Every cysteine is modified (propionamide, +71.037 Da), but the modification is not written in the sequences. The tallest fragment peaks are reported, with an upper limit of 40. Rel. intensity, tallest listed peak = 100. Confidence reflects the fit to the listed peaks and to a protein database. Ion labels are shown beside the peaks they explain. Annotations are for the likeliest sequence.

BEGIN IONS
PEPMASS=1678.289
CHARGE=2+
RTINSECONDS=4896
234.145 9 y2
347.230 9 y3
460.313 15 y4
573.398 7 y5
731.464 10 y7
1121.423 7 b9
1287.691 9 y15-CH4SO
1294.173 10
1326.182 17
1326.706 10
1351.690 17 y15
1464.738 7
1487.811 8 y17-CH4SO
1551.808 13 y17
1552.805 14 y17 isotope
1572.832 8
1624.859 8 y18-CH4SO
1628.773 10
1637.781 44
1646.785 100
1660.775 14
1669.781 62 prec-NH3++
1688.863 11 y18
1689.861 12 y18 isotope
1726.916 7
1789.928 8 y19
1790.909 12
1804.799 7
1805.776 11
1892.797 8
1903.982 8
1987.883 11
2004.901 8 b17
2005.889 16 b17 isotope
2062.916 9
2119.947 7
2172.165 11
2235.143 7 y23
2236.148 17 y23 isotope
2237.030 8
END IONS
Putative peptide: EAESCDCLQGFQLTHSLGGGTGSGM(ox)GTLLISK
Estimated confidence: moderate
Other candidates: EAESCDCLQGFQLTHSLGGGTGSGM(ox)GTLLLSK (very low)
Mass alone cannot separate the I and L versions.
Precursor neutral mass: 3354.563 Da

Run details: Material from Homo sapiens was analysed. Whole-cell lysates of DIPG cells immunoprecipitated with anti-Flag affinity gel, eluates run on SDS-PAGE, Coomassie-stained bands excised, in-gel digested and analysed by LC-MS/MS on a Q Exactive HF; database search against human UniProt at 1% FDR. Experimental condition: material: anti-Flag immunoprecipitate from whole-cell lysate; extract: Flag affinity pull-down, SDS-PAGE gel bands. The proteins underwent trypsin digestion. Instrument and fragmentation method: Q Exactive HF, HCD.